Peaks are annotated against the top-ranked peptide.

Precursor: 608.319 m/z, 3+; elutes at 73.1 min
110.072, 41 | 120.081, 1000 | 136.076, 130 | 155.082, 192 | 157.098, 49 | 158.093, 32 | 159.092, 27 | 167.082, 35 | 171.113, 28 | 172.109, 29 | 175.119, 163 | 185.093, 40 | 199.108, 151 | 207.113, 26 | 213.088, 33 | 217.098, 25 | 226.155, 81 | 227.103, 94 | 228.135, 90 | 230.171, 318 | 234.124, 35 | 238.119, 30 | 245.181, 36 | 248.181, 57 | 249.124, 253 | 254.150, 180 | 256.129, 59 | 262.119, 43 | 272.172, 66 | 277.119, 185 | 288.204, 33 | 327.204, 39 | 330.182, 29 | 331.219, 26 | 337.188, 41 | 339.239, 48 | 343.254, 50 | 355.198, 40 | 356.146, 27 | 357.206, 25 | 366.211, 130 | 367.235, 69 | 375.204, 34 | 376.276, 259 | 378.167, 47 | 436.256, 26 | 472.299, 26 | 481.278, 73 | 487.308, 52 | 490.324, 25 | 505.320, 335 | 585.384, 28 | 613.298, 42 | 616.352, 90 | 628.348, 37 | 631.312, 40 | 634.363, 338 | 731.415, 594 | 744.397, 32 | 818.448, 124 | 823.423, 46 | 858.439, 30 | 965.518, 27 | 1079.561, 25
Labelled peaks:
376.276: y1 +K(+229.16)
505.320: y2 +E
634.363: y3 +E
731.415: y4 +P
366.211: y4 2+
818.448: y5 +S
965.518: y6 +F
1079.561: y7 +N
277.119: b2 +FE
378.167: b3 +T
631.312: b6 +PGV
744.397: b7 +L
858.439: b8 +N
487.308: y2-H2O
616.352: y3-H2O
357.206: y4-H2O 2+
613.298: b6-H2O
249.124: a2
155.082: int PG
157.098: int GV
167.082: int SP-H2O
171.113: int TP-CO
185.093: int SP
199.108: int TP
227.103: int PE
228.135: int LN
234.124: int NF-CO
238.119: int TPG-H2O
254.150: int PGV
256.129: int TPG
262.119: int NF
327.204: int VLN
355.198: int TPGV
356.146: int PEE
367.235: int PGVL
375.204: int LNF
481.278: int PGVLN
628.348: int PGVLNF
120.081: immonium F
230.171: cleaved tag
Candidate peptides:
* FETPGVLNFSPEEK(+229.16) (prob. 0.99)
Elemental formula: C81[13C]4H128N17[15N]O26 | Theoretical neutral mass: 1821.9352 Da | Explained intensity: 82% | Species: Drosophila melanogaster | Order taken from the database: F1-E2, P4-V6

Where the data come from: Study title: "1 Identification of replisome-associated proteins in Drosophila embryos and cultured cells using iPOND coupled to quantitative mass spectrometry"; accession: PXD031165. The sample is from Drosophila melanogaster. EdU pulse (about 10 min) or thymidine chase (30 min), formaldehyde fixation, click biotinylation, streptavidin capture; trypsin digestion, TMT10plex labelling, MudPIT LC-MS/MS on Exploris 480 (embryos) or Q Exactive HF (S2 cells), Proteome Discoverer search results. Conditions of this sample: extract: iPOND streptavidin pull-down of EdU-labelled nascent chromatin; multiplexed conditions: EdU pulse and thymidine chase replicates. The digestion used trypsin. Fragmentation used: HCD.